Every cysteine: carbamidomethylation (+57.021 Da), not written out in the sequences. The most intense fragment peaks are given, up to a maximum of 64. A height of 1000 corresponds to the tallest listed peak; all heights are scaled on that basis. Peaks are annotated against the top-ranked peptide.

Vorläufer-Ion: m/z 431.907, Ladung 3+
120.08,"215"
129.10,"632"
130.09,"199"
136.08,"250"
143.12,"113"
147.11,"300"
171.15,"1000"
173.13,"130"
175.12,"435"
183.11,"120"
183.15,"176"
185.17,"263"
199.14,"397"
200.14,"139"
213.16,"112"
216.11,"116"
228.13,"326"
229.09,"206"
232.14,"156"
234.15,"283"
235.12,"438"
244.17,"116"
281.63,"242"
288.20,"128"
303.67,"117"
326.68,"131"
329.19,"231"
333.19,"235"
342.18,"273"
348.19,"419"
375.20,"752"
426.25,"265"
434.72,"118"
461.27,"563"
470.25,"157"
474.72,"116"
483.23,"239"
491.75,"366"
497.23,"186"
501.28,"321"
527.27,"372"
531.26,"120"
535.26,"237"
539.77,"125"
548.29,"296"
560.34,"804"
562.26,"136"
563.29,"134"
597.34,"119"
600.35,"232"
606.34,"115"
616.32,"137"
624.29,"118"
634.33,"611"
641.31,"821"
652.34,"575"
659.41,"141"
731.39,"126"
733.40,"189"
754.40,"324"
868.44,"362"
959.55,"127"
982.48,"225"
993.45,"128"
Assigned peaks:
- 171.15: a(2)
- 175.12: y(1)
- 199.14: b(2)
- 232.14: y(2)
- 333.19: y(3)
- 342.18: internal-INN
- 434.72: y(8)(2+)
- 470.25: y(4)
- 483.23: y(9)-NH3(2+)
- 491.75: y(9)(2+)
- 527.27: y(5)
- 539.77: y(10)-NH3(2+)
- 548.29: y(10)(2+)
- 624.29: y(6)-NH3
- 641.31: y(6)
- 754.40: y(7)
- 868.44: y(8)
- 982.48: y(9)
Top hit: VVINNLNGHTGR
Est. probability: 99%
Lower-ranked matches: n/a
Modifications: none
Chemical formula: C54H92N20O17
Intensity explained: 34%
Cleavages seen: 10 of 11
Neutral mass: 1292.699 Da
Order not shown by the fragments: none
Probable second peptide in the scan: HGVHMMVATPGR/3 at m/z 431.55, with y(3) 329.19, y(5) 501.28, b(5) 562.26, y(6) 600.35, y(7) 731.39

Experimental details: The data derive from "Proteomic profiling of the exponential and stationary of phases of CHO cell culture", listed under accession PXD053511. Derived from Cricetulus griseus. The enzyme used for digestion was trypsin. The measurements used Orbitrap Eclipse as the mass spectrometer and HCD for fragmentation.